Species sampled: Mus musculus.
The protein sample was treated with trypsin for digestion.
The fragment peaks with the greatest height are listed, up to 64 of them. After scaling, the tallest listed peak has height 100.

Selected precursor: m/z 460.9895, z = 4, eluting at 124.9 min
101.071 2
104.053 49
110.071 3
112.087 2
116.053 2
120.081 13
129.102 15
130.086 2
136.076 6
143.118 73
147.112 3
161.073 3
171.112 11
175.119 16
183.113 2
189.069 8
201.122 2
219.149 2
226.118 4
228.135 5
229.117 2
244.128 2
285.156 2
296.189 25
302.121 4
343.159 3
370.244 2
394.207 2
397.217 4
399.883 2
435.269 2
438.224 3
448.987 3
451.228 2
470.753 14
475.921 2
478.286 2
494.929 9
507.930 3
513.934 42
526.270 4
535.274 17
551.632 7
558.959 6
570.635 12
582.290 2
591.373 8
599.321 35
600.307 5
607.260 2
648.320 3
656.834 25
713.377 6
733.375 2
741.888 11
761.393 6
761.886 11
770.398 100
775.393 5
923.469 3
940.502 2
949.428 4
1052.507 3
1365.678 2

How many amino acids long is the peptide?
The peptide has 16 residues.

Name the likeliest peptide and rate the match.
MGIGGLDKEFSDIFRR, 99%

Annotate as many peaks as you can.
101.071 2 ?
104.053 49 immonium M
110.071 3 ?
112.087 2 immonium R-NH3
116.053 2 ?
120.081 13 immonium F
129.102 15 ?
130.086 2 ?
136.076 6 ?
143.118 73 internal-GI-CO
147.112 3 ?
161.073 3 a(2)
171.112 11 internal-GI
175.119 16 y(1)
183.113 2 ?
189.069 8 b(2)
201.122 2 internal-LD-CO
219.149 2 ?
226.118 4 ?
228.135 5 internal-GIG
229.117 2 internal-LD
244.128 2 internal-DK
285.156 2 internal-GIGG
296.189 25 y(4)^2
302.121 4 ?
343.159 3 internal-GGLD
370.244 2 ?
394.207 2 ?
397.217 4 y(6)^2
399.883 2 y(9)^3
435.269 2 ?
438.224 3 y(10)^3
448.987 3 ?
451.228 2 b(9)^2
470.753 14 y(7)^2
475.921 2 y(11)^3
478.286 2 y(3)
494.929 9 y(12)^3
507.930 3 ?
513.934 42 y(13)^3
526.270 4 y(8)-H2O^2
535.274 17 y(8)^2
551.632 7 y(14)^3
558.959 6 ?
570.635 12 y(15)^3
582.290 2 ?
591.373 8 y(4)
599.321 35 y(9)^2
600.307 5 ?
607.260 2 ?
648.320 3 y(10)-NH3^2
656.834 25 y(10)^2
713.377 6 y(11)^2
733.375 2 y(12)-NH3^2
741.888 11 y(12)^2
761.393 6 y(13)-H2O^2
761.886 11 y(13)-NH3^2
770.398 100 y(13)^2
775.393 5 ?
923.469 3 y(7)-NH3
940.502 2 y(7)
949.428 4 ?
1052.507 3 y(8)-NH3
1365.678 2 ?

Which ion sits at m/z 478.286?
m/z 478.286 is y(3): the last 3 residues (FRR), charge 1+.

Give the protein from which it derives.
Vesicle-fusing ATPase (Nsf, P46460), residues 218 to 233.

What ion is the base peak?
Peak m/z 770.398 -> y(13)^2: the last 13 residues (GGLDKEFSDIFRR), charge 2+.

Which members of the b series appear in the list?
b2 and b9.